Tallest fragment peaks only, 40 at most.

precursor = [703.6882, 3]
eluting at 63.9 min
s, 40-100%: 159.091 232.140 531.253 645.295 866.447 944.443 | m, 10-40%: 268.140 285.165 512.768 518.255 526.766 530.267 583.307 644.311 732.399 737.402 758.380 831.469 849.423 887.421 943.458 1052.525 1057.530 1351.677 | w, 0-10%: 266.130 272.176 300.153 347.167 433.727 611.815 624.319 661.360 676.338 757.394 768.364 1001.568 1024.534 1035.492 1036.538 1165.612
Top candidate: QRPGQGLEWIGEINPSN[+0.9840]GR
Reliability: 99%
PTMs: deamidation on N17 | Chemical formula: C90H141N29O30 | Error: +1.4 ppm | Precursor neutral mass: 2108.043 Da | Order not shown by the fragments: Q1-R2, P3-G6, P15-S16, G18-R19
Annotation: {"immonium W": 159.091, "y2": 232.140, "y5 2+": 266.130, "b2-NH3": 268.140, "b2": 285.165, "GLE internal": 300.153, "y3": 347.167, "b8 2+": 433.727, "b9-NH3 2+": 518.255, "b9 2+": 526.766, "y5": 531.253, "b10 2+": 583.307, "b11 2+": 611.815, "b6": 624.319, "y6": 645.295, "b12 2+": 676.338, "b7": 737.402, "y7": 758.380, "b8-NH3": 849.423, "b8": 866.447, "y8": 887.421, "y9": 944.443, "a9": 1024.534, "b9-NH3": 1035.492, "b9": 1052.525, "y10": 1057.530, "b10": 1165.612, "b12": 1351.677}

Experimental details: Biological source: Mus musculus. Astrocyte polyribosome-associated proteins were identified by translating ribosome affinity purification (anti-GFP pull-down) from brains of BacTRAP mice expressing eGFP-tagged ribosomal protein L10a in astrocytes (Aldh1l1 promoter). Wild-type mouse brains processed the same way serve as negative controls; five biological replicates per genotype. Digestion of the proteins employed trypsin. MS instrument: Q Exactive HF | fragmentation: HCD.